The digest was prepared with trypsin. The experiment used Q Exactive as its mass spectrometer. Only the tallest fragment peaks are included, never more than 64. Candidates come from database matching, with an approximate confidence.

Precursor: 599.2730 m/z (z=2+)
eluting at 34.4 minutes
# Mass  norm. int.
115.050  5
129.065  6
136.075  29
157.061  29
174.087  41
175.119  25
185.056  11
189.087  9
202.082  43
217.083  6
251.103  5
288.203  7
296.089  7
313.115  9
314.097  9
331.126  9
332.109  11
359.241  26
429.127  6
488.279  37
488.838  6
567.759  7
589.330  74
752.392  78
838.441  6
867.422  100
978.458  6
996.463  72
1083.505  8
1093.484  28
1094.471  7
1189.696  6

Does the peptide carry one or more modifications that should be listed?
No.

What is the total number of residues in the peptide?
Residues: 10.

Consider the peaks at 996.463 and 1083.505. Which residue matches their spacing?
The difference is 87.042, which corresponds to serine (S), residue mass 87.032.

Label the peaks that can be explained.
y1 +R = 175.12, y2 +L = 288.20, y3 +A = 359.24, y4 +E = 488.28, y5 +T = 589.33, y6 +Y = 752.39, y7 +D = 867.42, y8 +E = 996.46, y9 +S = 1083.51, b2 +NS = 202.08, b3 +E = 331.13, y8-H2O = 978.46, b2-NH3 = 185.06, b3-H2O = 313.12, b3-NH3 = 314.10, b4-NH3 = 429.13, a2 = 174.09, int SE-CO = 189.09, int SE = 217.08, int SED = 332.11, imm Y = 136.08

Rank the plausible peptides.
NSEDYTEALR - 0.99